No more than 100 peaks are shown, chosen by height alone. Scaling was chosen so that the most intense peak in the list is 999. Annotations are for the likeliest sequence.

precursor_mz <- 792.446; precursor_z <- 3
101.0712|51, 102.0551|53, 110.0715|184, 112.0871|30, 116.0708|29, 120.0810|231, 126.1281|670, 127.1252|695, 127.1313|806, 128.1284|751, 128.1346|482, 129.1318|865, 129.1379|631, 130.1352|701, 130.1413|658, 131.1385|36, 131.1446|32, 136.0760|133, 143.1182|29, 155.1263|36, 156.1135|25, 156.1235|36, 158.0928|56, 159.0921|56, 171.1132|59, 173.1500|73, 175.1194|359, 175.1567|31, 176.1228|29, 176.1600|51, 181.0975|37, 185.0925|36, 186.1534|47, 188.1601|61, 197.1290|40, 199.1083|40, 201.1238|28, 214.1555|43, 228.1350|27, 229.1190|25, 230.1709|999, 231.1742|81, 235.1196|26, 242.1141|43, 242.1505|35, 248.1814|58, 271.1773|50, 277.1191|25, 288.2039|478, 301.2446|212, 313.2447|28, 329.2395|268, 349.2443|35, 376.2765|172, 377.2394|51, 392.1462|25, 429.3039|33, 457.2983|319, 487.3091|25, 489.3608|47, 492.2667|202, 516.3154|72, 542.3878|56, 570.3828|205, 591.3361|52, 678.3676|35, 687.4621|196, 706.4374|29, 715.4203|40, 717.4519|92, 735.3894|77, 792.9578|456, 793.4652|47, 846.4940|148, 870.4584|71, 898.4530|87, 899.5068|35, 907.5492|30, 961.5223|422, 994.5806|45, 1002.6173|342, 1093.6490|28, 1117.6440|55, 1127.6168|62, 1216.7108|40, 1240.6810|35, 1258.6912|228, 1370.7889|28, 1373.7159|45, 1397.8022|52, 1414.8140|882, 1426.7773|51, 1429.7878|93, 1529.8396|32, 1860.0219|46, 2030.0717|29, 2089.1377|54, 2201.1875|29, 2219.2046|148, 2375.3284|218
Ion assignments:
175.1194	y1
288.2039	y2
516.3154	y4
1002.6173	y6
1117.6440	y7
1216.7108	y8
1414.8140	y10
1529.8396	y11
329.2395	b1
457.2983	b2
570.3828	b3
717.4519	b4
846.4940	b5
961.5223	b6
1258.6912	b9
1373.7159	b10
1860.0219	b12
158.0928	y1-NH3
271.1773	y2-NH3
2030.0717	y15-NH3
1240.6810	b9-H2O
301.2446	a1
429.3039	a2
542.3878	a3
2375.3284	precursor
171.1132	internal-PT-CO
181.0975	internal-PT-H2O
199.1083	internal-PT
201.1238	internal-TV
214.1555	internal-QL-CO
229.1190	internal-EV
242.1505	internal-QL
277.1191	internal-FE
392.1462	internal-FED
487.3091	internal-K[TMT6plex]E
715.4203	internal-K[TMT6plex]EVE
899.5068	internal-PTVDK[TMT6plex]E
101.0712	imm(Q)
102.0551	imm(E)
112.0871	imm(R-NH3)
120.0810	imm(F)
230.1709	tag ion
126.1281	reporter
127.1252	reporter
127.1313	reporter
128.1284	reporter
128.1346	reporter
129.1318	reporter
129.1379	reporter
130.1352	reporter
130.1413	reporter
131.1385	reporter
131.1446	reporter
176.1228	y1 M+1
231.1742	tag ion M+1
Likeliest peptide: [TMT6plex]-VQLFEDPTVDK[TMT6plex]EVEIR
Match probability: 0.99
PTMs: a TMT 6/10/11-plex tag on the N-terminus and a TMT 6/10/11-plex tag on K11; Molecular formula: C101[13C]8H177N23[15N]2O33; Calculated monoisotopic mass: 2374.3150 Da; Share of listed intensity explained: 80%; Bond coverage: 12 of 15; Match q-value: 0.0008; Measured neutral mass: 2374.316 Da; Residues the ladder does not order: P7-T8, K11-E12, V13-E14

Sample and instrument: This one is from Homo sapiens. Conditions of this sample: strain: iPSC line with NKX2-1 GFP and SFTPC tdTomato reporters; material: iPSC-derived alveolar epithelial type 2 cells; genotype: doxycycline-inducible KRAS G12D in AAVS1; extract: whole proteome; tmt mix: doxycycline vs vehicle. Enzyme: trypsin. What were the spectra measured on? Q Exactive HF-X. The software merged each recognised isotope cluster into one peak at charge 1.